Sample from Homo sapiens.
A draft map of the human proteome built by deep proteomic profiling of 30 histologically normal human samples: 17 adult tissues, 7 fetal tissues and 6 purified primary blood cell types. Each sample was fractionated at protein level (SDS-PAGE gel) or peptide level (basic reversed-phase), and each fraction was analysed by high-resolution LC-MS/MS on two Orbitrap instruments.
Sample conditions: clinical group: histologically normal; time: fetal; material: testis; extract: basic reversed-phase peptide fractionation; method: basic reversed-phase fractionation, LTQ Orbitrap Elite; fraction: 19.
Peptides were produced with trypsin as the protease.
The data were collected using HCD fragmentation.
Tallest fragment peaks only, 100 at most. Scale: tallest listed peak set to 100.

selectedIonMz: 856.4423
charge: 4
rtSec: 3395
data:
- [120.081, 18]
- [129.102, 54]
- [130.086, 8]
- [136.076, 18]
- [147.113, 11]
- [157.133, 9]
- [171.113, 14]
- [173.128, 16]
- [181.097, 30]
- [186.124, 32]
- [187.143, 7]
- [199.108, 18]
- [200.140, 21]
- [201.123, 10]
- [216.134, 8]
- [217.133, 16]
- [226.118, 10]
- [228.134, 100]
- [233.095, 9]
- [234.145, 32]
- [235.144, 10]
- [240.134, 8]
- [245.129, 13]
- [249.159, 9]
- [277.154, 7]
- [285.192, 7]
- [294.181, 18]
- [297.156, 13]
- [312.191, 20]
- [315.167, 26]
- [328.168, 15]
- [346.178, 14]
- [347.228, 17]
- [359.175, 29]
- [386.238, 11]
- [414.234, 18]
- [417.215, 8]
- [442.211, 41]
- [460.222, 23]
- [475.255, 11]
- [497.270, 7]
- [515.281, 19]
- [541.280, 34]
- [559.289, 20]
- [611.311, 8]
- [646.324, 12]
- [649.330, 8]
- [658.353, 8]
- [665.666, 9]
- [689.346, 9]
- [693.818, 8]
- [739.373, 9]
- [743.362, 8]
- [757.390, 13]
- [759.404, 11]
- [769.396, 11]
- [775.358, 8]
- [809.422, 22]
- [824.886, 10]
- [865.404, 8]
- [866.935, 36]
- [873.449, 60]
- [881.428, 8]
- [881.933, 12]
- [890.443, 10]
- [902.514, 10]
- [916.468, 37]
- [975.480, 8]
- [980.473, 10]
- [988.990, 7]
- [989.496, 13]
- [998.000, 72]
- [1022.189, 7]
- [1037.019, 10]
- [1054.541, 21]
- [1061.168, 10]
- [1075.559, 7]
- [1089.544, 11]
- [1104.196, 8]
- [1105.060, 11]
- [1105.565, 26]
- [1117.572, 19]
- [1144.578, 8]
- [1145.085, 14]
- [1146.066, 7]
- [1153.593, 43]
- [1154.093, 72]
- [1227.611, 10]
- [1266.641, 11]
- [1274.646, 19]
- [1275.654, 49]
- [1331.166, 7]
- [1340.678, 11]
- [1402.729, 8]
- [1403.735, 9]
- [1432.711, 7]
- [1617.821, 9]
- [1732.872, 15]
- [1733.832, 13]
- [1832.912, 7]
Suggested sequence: [Carbamyl]-ALMTVGKEPFPTIYVDSQKENERWNVISK [99%]
Mods: carbamylation on the N-terminus
Formula: C153H240N40O47S
Theoretical neutral mass: 3421.7340 Da
Matched intensity: 82%
Protein match: Asparagine--tRNA ligase, cytoplasmic (NARS1, O43776)
Residues: 32-60
Organism: Homo sapiens
Assignments:
y1: 147.11
y2: 234.15
y3: 347.23
y7: 902.51
y10: 1274.65
y11: 1402.73
y13: 1617.82
y13++: 809.42
y14: 1732.87
y14++: 866.94
y15++: 916.47
y15+++: 611.31
y16++: 998.00
y16+++: 665.67
y17++: 1054.54
y18++: 1105.06
y19++: 1153.59
y19+++: 769.40
y21++: 1275.65
y26+++: 1022.19
b2: 228.13
b3: 359.18
b4: 460.22
b5: 559.29
b8: 873.45
b10: 1117.57
y1-H2O: 129.10
y1-NH3: 130.09
y2-H2O: 216.13
y12-NH3++: 757.39
y16-H2O++: 988.99
y16-NH3++: 989.50
y19-H2O++: 1144.58
y19-NH3++: 1145.09
y21-H2O++: 1266.64
y22-H2O++: 1331.17
b4-H2O: 442.21
b5-H2O: 541.28
b12-H2O++: 649.33
a2: 200.14
PT-CO internal: 171.11
TV-CO internal: 173.13
PT-H2O internal: 181.10
GK internal: 186.12
PT internal: 199.11
TV internal: 201.12
PF-CO internal: 217.13
MT internal: 233.10
PF internal: 245.13
IY-CO internal: 249.16
IY internal: 277.15
VGK internal: 285.19
PTI-H2O internal: 294.18
GKE-H2O internal: 297.16
PTI internal: 312.19
GKE internal: 315.17
LMT-H2O internal: 328.17
LMT internal: 346.18
TVGK internal: 386.24
VGKE internal: 414.23
PTIY internal: 475.26
PTIYVD internal: 689.35
Imm-F: 120.08
Imm-Y: 136.08
y18++ 13C: 1105.57
y19++ 13C: 1154.09
y11 13C: 1403.74